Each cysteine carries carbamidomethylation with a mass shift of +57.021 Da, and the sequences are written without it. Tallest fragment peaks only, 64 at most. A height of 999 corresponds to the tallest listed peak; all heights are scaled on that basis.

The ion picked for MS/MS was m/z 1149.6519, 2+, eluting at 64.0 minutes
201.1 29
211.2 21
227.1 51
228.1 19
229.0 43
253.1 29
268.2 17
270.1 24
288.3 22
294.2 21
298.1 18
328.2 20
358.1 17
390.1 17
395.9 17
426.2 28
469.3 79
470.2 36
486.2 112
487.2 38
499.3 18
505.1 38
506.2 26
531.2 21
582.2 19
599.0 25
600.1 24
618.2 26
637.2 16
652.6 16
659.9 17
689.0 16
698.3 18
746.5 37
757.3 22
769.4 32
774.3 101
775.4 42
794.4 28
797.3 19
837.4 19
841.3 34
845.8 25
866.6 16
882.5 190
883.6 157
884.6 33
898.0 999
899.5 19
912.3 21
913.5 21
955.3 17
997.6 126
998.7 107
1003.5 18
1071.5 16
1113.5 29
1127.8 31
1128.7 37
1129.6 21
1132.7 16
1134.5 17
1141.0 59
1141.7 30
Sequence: IIYDLRPMALDDLGLIPTLR 99%
PTMs: none
Monoisotopic mass: 2297.2817 Da
Precursor error: +3.3 ppm
Backbone bonds with an ion: 9 of 19
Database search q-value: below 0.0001
Taxon: Bacillus subtilis
Observed mass: 2297.289 Da
Order not fixed by the main ion series: Y3-D4, P7-D11, G14-I16, P17-T18, L19-R20
Fragment ions:
227.1: b2
270.1: y2-H2O
288.3: y2
469.3: y4-NH3
486.2: y4
505.1: b4
618.2: b5
746.5: a6
757.3: b6-NH3
769.4: y7
774.3: b6
775.4: b6+i
882.5: y8
898.0: y16^2
997.6: y9

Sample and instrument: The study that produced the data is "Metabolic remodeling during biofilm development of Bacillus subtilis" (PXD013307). Sample: Bacillus subtilis subsp. subtilis NCIB 3610 = ATCC 6051 = DSM 10. Recorded for this sample: strain: NCIB 3610; material: pellicle biofilm cells; time: 28 h. Cleavage enzyme: trypsin. Peptides were fragmented with HCD. Fragment tolerance: 0.5 m/z.